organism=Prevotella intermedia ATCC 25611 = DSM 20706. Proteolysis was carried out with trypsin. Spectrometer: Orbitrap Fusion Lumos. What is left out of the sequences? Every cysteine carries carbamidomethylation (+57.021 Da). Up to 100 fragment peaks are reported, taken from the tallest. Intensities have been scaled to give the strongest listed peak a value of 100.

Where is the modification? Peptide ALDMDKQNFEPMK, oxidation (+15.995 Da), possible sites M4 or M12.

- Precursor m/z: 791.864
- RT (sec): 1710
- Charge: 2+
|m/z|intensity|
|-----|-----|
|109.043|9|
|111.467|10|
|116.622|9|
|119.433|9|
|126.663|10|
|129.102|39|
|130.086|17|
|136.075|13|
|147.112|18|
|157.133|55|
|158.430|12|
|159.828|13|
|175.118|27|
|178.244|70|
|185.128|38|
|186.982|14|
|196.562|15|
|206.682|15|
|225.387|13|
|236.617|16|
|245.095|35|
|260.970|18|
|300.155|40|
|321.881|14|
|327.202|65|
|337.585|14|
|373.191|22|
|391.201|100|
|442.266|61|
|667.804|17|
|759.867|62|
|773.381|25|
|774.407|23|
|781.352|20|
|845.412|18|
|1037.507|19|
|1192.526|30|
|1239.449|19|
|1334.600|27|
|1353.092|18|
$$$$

Answer: M12 (ALDMDKQNFEPM[Oxidation]K). Placement on M12 fits y3 at 391.201, y6 at 781.352 and b10 at 1192.526; placement on M4 does not.

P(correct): 99%
Identified fragments:
| m/z | ion |
|---|---|
| 129.102 | y1-H2O |
| 130.086 | y1-NH3 |
| 147.112 | y1 |
| 157.133 | a2 |
| 185.128 | b2 |
| 300.155 | b3 |
| 327.202 | y3-CH4SO |
| 373.191 | y3-H2O |
| 391.201 | y3 |
| 759.867 | precursor-CH4SO++ |
| 781.352 | y6 |
| 845.412 | y7-CH4SO |
| 1037.507 | y8 |
| 1192.526 | b10 |
| 1334.600 | y11-CH4SO |